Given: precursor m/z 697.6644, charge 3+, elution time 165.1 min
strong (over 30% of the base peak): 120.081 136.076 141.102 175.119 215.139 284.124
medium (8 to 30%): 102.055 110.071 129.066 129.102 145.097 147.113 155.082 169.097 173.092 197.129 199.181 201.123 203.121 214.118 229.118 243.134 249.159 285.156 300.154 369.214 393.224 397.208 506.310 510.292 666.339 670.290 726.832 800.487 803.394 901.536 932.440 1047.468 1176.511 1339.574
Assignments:
| m/z | ion |
|---|---|
| 175.119 | y1 |
| 393.224 | y3 |
| 506.310 | y4 |
| 666.339 | y5 |
| 803.394 | y6 |
| 932.440 | y7 |
| 1047.468 | y8 |
| 1176.511 | y9 |
| 1339.574 | y10 |
| 670.290 | y10²⁺ |
| 726.832 | y11²⁺ |
| 243.134 | b2 |
| 102.055 | a1 |
| 215.139 | a2 |
| 141.102 | PA-CO internal |
| 169.097 | PA internal |
| 201.123 | DI-CO internal |
| 229.118 | DI internal |
| 284.124 | PAD internal |
| 300.154 | ADI internal |
| 397.208 | IPAD internal |
| 510.292 | PADIL internal |
| 110.071 | immonium H |
| 120.081 | immonium F |
| 136.076 | immonium Y |
Candidates:
1. EIPADILYEDEHC[Carbamidomethyl]LAFR, secure
Modifications: carbamidomethylation on C13
Chemical formula: C93H139N23O30S
Theoretical neutral mass: 2089.9779 Da
Matched intensity: 74%
Neutral mass: 2089.971 Da
Order taken from the database: E1-I2, P3-I6, A15-F16

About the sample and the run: The digest was prepared with trypsin. The mass spectrometer used was Q Exactive, with HCD as the fragmentation method.